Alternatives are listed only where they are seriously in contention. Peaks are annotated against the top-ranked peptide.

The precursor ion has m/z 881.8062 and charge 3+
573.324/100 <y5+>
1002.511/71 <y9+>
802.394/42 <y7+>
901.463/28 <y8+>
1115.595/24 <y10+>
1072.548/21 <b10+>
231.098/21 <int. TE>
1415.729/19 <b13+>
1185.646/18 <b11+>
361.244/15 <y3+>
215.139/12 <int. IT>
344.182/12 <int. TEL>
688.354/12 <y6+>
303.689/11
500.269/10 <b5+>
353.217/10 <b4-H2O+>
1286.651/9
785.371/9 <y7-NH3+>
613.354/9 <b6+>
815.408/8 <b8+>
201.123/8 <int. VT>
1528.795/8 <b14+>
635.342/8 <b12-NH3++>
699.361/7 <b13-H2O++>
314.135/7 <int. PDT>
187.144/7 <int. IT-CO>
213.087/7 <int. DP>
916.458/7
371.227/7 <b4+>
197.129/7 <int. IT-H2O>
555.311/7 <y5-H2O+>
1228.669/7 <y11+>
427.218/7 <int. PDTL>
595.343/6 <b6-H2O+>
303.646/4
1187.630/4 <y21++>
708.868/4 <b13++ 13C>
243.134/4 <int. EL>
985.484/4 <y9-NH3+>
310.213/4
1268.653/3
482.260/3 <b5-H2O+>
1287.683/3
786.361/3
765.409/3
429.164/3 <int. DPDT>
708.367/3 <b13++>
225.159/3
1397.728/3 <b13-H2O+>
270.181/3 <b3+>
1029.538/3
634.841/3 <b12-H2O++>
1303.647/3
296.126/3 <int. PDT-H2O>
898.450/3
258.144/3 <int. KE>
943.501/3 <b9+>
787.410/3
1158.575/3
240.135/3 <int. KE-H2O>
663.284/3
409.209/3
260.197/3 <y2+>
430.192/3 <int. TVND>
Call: LGVTELSDKEITELITVNDPDTLK
ID confidence: confident
Close rivals: none close
Calculated monoisotopic mass: 2642.3902 Da
Mass error: +2.5 ppm
Explained intensity: 89%
Bond coverage: 17 of 23
Source protein: CitMHS family transporter (IGS65_003165, A0AAX1K4B4)
Protein positions: 228-251
Species: Streptococcus mutans
Measured neutral mass: 2642.397 Da
Order taken from the database: L1-V3, S7-D8, T12-E13, P20-D21, L23-K24

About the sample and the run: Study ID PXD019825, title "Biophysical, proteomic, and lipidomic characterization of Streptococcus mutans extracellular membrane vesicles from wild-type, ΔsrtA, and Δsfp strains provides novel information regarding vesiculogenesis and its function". Derived from Streptococcus mutans serotype C. Conditions of this sample: material: cytoplasmic membrane; medium: Terleckyj defined medium; genotype: wild type. Peptides were generated by digestion with trypsin. Instrument: Q Exactive HF.